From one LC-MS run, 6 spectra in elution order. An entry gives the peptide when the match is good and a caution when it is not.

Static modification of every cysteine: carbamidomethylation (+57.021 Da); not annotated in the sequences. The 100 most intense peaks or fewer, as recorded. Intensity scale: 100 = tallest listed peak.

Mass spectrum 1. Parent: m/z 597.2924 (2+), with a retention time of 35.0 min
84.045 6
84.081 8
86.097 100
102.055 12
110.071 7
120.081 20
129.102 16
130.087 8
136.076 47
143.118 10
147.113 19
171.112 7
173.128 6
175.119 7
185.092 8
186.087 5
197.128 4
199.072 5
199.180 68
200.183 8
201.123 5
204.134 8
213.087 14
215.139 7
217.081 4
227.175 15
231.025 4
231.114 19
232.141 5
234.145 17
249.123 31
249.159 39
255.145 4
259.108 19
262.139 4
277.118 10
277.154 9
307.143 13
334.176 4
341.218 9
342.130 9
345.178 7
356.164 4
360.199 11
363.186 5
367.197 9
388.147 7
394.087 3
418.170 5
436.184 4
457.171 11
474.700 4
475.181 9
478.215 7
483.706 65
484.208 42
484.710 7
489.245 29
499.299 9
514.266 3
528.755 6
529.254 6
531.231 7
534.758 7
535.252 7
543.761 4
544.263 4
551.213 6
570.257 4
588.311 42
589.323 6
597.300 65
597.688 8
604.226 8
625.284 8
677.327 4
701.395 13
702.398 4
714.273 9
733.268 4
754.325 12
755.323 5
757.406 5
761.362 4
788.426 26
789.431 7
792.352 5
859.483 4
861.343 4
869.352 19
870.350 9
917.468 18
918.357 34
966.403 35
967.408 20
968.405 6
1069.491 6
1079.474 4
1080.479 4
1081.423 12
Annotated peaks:
  147.113 y1
  234.145 y2
  363.186 y3
  478.215 y4
  625.284 y5
  754.325 y6
  869.352 y7
  966.403 y8
  483.706 y8²⁺
  227.175 b2
  129.102 y1-H2O
  130.087 y1-NH3
  345.178 y3-H2O
  474.700 y8-H2O²⁺
  199.180 a2
  342.130 int PDE
  604.226 int PDEFD
  733.268 int PDEFDE
  84.045 E-H2O immonium
  84.081 K-NH3 immonium
  86.097 L/I immonium
  102.055 E immonium
  120.081 F immonium
  200.183 a2+i
  484.208 y8²⁺+i
  484.710 y8²⁺+2i
  755.323 y6+i
  870.350 y7+i
  967.408 y8+i
  968.405 y8+2i
Call: LIPDEFDESK with an M+1 precursor
Chance of being right: 0.99
Could also be: none
Formula: C53H81N11O20
Theoretical neutral mass: 1191.5659 Da
Bond coverage: 8 of 9
Species: Psylliodes chrysocephalus
Precursor neutral mass: 1192.570 Da (M+1 peak)
Order not fixed by the main ion series: none

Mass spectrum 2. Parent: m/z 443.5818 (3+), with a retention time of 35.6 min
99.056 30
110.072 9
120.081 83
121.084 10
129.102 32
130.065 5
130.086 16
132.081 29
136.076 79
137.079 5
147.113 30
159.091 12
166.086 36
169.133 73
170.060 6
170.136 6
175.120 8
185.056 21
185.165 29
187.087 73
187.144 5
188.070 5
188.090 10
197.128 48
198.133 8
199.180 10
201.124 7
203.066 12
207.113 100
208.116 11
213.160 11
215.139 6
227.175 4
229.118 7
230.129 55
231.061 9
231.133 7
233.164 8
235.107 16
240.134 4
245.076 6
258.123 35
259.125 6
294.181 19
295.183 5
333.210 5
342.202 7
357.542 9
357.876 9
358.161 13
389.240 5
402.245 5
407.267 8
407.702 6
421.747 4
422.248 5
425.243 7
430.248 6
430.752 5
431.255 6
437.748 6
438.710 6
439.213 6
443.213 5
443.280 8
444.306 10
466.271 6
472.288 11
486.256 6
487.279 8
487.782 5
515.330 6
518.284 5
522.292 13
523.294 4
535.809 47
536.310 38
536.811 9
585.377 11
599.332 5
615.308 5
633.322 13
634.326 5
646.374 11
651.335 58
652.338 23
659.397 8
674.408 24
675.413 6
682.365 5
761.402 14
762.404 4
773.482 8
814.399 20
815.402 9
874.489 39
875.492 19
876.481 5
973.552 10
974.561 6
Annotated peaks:
  147.113 y1
  389.240 y3
  518.284 y4
  646.374 y5
  761.402 y6
  874.489 y7
  437.748 y7²⁺
  973.552 y8
  487.279 y8²⁺
  535.809 y9²⁺
  357.542 y9³⁺
  258.123 b2
  682.365 b6
  129.102 y1-H2O
  130.086 y1-NH3
  230.129 a2
  425.243 int PVID
  486.256 int IDKE
  159.091 W immonium
  231.133 a2+i
  259.125 b2+i
  357.876 y9³⁺+i
  487.782 y8²⁺+i
  536.310 y9²⁺+i
  536.811 y9²⁺+2i
  762.404 y6+i
  875.492 y7+i
  974.561 y8+i
Call: AWPVIDKELEK with an M+1 precursor
Chance of being right: 0.98
Could also be: none
Formula: C62H98N14O18
Theoretical neutral mass: 1326.7184 Da
Bond coverage: 8 of 10
Species: Psylliodes chrysocephalus
Precursor neutral mass: 1327.724 Da (M+1 peak)
Order not fixed by the main ion series: A1-W2, L9-E10

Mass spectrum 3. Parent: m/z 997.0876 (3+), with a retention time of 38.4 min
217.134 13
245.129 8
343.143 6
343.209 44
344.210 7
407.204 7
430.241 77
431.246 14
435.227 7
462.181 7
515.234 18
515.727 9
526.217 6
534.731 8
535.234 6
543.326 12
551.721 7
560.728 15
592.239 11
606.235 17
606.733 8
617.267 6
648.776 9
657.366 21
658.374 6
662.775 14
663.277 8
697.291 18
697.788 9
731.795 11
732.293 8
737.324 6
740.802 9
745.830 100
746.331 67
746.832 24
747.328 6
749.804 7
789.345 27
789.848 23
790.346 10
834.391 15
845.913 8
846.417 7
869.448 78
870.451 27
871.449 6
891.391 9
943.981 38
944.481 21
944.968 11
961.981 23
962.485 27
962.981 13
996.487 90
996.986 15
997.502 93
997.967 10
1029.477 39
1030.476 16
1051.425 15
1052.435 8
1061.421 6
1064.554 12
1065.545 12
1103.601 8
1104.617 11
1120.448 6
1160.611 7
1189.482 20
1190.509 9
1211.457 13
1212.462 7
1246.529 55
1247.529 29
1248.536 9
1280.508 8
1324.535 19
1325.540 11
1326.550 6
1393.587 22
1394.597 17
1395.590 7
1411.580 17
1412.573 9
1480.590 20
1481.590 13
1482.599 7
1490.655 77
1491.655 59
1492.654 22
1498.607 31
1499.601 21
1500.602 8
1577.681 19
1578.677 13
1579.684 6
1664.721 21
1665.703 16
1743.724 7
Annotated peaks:
  343.209 y3
  430.241 y4
  543.326 y5
  657.366 y6
  869.448 y8
  435.227 y8²⁺
  1029.477 y9
  1246.529 y11
  1393.587 y12
  1490.655 y13
  745.830 y13²⁺
  1577.681 y14
  789.345 y14²⁺
  1664.721 y15
  407.204 b4
  891.391 b10
  1051.425 b11
  526.217 b11²⁺
  1211.457 b12
  606.235 b12²⁺
  1324.535 b13
  662.775 b13²⁺
  1411.580 b14
  1498.607 b15
  749.804 b15²⁺
  737.324 y13-NH3²⁺
  1480.590 b15-H2O
  740.802 b15-H2O²⁺
  217.134 int PF-CO
  245.129 int PF
  462.181 int PFGC
  344.210 y3+i
  431.246 y4+i
  606.733 b12²⁺+i
  658.374 y6+i
  663.277 b13²⁺+i
  746.331 y13²⁺+i
  746.832 y13²⁺+2i
  747.328 y13²⁺+3i
  789.848 y14²⁺+i
  790.346 y14²⁺+2i
  870.451 y8+i
  871.449 y8+2i
  1030.476 y9+i
  1052.435 b11+i
  1212.462 b12+i
  1247.529 y11+i
  1248.536 y11+2i
  1325.540 b13+i
  1326.550 b13+2i
  1394.597 y12+i
  1395.590 y12+2i
  1412.573 b14+i
  1481.590 b15-H2O+i
  1482.599 b15-H2O+2i
  1491.655 y13+i
  1492.654 y13+2i
  1499.601 b15+i
  1500.602 b15+2i
  1578.677 y14+i
  1579.684 y14+2i
Call: TPAHGPSGEGCCLSSPFGCCPDNISPAR with an M+1 precursor
Chance of being right: 0.99
Could also be: none
Formula: C121H186N38O43S4
Theoretical neutral mass: 2987.2419 Da
Bond coverage: 15 of 27
Species: Psylliodes chrysocephalus
Precursor neutral mass: 2988.241 Da (M+1 peak)
Order not fixed by the main ion series: T1-H4, G5-G10, G18-C19, P21-D22, P26-R28

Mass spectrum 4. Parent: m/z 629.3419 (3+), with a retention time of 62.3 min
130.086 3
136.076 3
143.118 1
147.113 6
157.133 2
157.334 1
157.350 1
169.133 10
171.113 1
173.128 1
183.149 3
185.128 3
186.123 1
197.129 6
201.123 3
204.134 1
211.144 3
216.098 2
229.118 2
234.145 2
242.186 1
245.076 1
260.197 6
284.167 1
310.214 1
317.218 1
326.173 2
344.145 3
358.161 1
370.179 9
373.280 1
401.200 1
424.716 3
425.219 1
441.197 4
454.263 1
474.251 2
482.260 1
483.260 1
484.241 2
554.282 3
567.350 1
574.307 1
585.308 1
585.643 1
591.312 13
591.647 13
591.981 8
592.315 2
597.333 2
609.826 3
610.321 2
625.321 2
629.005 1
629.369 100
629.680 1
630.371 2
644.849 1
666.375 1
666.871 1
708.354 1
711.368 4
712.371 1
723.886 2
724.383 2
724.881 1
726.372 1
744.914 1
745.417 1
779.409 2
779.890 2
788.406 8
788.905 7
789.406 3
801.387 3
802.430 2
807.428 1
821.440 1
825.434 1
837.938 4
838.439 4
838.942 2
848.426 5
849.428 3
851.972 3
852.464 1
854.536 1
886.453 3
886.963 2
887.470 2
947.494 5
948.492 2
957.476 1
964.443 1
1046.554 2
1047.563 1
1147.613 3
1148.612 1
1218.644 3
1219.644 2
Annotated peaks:
  147.113 y1
  234.145 y2
  484.241 y4
  597.333 y5
  711.368 y6
  848.426 y7
  424.716 y7²⁺
  947.494 y8
  474.251 y8²⁺
  1046.554 y9
  1147.613 y10
  574.307 y10²⁺
  1218.644 y11
  609.826 y11²⁺
  666.375 y12²⁺
  723.886 y13²⁺
  788.406 y14²⁺
  837.938 y15²⁺
  886.453 y16²⁺
  591.312 y16³⁺
  211.144 b2
  310.214 b3
  554.282 b5
  644.849 b12²⁺
  744.914 b14²⁺
  130.086 y1-NH3
  779.409 y14-H2O²⁺
  779.890 y14-NH3²⁺
  821.440 b8-H2O
  183.149 a2
  629.005 prec³⁺
  157.133 int IA-CO
  169.133 int PV-CO
  173.128 int TV-CO
  185.128 int IA
  197.129 int PV
  201.123 int TV
  229.118 int VE
  245.076 int ED
  326.173 int PVE
  344.145 int VED
  358.161 int EDI
  401.200 int DIAT
  441.197 int PVED
  625.321 int PVEDIA
  136.076 Y immonium
  425.219 y7²⁺+i
  591.647 y16³⁺+i
  591.981 y16³⁺+2i
  592.315 y16³⁺+3i
  666.871 y12²⁺+i
  712.371 y6+i
  724.383 y13²⁺+i
  724.881 y13²⁺+2i
  745.417 b14²⁺+i
  788.905 y14²⁺+i
  789.406 y14²⁺+2i
  838.439 y15²⁺+i
  838.942 y15²⁺+2i
  849.428 y7+i
  948.492 y8+i
  1047.563 y9+i
  1148.612 y10+i
  1219.644 y11+i
Call: IPVEDIATVVHNLSYSK with an M+1 precursor
Chance of being right: 0.99
Could also be: none
Formula: C85H137N21O27
Theoretical neutral mass: 1883.9993 Da
Bond coverage: 16 of 16
Species: Psylliodes chrysocephalus
Precursor neutral mass: 1885.004 Da (M+1 peak)
Order not fixed by the main ion series: none

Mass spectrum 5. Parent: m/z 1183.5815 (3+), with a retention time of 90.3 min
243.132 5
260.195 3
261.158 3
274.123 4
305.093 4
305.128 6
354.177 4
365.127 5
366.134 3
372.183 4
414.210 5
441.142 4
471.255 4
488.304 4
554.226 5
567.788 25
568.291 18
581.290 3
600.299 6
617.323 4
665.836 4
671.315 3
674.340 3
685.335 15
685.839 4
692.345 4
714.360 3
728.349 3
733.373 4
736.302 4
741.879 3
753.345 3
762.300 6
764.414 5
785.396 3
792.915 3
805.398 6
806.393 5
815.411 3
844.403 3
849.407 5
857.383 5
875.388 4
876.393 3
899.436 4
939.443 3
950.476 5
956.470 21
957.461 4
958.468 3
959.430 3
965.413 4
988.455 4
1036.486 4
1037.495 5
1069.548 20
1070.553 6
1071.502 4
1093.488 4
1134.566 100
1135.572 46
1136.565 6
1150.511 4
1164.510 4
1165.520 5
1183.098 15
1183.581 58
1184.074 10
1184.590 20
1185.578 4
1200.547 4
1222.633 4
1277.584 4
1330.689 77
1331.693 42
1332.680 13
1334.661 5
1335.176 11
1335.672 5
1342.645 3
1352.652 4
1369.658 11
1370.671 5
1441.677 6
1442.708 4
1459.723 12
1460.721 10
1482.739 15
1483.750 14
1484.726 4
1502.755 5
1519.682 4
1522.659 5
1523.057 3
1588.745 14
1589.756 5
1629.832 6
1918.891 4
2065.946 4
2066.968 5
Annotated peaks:
  260.195 y2
  488.304 y4
  764.414 y6
  950.476 y8
  1037.495 y9
  1134.566 y10
  567.788 y10²⁺
  617.323 y11²⁺
  1330.689 y12
  665.836 y12²⁺
  1459.723 y13
  1588.745 y14
  1918.891 y17
  2065.946 y18
  372.183 b3
  471.255 b4
  600.299 b5
  728.349 b6
  857.383 b7
  956.470 b8
  1069.548 b9
  1369.658 b11
  685.335 b11²⁺
  1482.739 b12
  741.879 b12²⁺
  1629.832 b13
  815.411 b13²⁺
  1442.708 y13-NH3
  354.177 b3-H2O
  939.443 b8-NH3
  1352.652 b11-NH3
  733.373 b12-NH3²⁺
  1036.486 b17-NH3²⁺
  243.132 int LE
  261.158 int IF
  365.127 int FGC
  414.210 int INW
  568.291 y10²⁺+i
  685.839 b11²⁺+i
  1070.553 b9+i
  1135.572 y10+i
  1331.693 y12+i
  1370.671 b11+i
  1460.721 y13+i
  1483.750 b12+i
  1589.756 y14+i
Call: NKEVEQEVINWIFGCLEEPVPSGEFEDILK with an M+1 precursor
Chance of being right: 0.99
Could also be: none
Formula: C160H243N37O52S
Theoretical neutral mass: 3546.7229 Da
Bond coverage: 20 of 29
Species: Psylliodes chrysocephalus
Precursor neutral mass: 3547.723 Da (M+1 peak)
Order not fixed by the main ion series: N1-E3, N10-W11, G14-L16, G23-E24, F25-E26, D27-I28, L29-K30

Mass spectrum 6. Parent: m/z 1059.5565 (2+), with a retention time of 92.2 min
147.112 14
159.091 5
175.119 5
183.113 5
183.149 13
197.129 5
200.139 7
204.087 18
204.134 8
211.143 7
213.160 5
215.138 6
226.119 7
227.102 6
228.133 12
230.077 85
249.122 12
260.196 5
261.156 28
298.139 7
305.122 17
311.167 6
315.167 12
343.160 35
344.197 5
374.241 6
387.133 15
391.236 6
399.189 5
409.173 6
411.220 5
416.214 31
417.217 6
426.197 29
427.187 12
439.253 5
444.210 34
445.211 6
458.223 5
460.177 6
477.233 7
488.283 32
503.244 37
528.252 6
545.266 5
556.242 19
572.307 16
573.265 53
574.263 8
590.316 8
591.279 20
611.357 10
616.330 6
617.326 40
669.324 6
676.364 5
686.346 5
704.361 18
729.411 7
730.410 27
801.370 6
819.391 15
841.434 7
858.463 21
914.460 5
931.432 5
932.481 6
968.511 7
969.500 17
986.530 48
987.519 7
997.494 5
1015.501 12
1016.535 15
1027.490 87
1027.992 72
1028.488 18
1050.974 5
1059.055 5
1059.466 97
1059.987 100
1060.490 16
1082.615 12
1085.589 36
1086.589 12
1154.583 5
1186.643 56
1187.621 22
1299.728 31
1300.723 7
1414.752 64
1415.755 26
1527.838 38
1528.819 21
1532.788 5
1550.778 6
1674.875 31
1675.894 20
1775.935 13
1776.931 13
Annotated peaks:
  147.112 y1
  261.156 y2
  374.241 y3
  488.283 y4
  617.326 y5
  730.410 y6
  858.463 y7
  986.530 y8
  1085.589 y9
  1186.643 y10
  1299.728 y11
  1414.752 y12
  1527.838 y13
  1775.935 y15
  230.077 b2
  343.160 b3
  444.210 b4
  591.279 b5
  704.361 b6
  819.391 b7
  932.481 b8
  841.434 y7-NH3
  968.511 y8-H2O
  969.500 y8-NH3
  426.197 b4-H2O
  427.187 b4-NH3
  573.265 b5-H2O
  686.346 b6-H2O
  801.370 b7-H2O
  914.460 b8-H2O
  1015.501 b9-H2O
  315.167 a3
  416.214 a4
  676.364 a6
  197.129 int LT-H2O
  200.139 int NL-CO
  215.138 int LT
  228.133 int NL
  249.122 int TF
  477.233 int TFLD
  417.217 a4+i
  445.211 b4+i
  574.263 b5-H2O+i
  1086.589 y9+i
  1300.723 y11+i
  1415.755 y12+i
  1776.931 y15+i
Call: N[Deamidated]NLTFLDLTVQQIENLNK
Chance of being right: 0.60
Could also be: NN[Deamidated]LTFLDLTVQQIENLNK, probability 0.35
Species: Psylliodes chrysocephalus
Precursor neutral mass: 2117.098 Da

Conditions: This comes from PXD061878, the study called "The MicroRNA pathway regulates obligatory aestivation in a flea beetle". Origin (species): Psylliodes chrysocephalus. Experimental condition: material: whole body, adult females (pool of 4). Proteins were digested with trypsin. For these measurements the instrument was Q Exactive and fragmentation was done by HCD.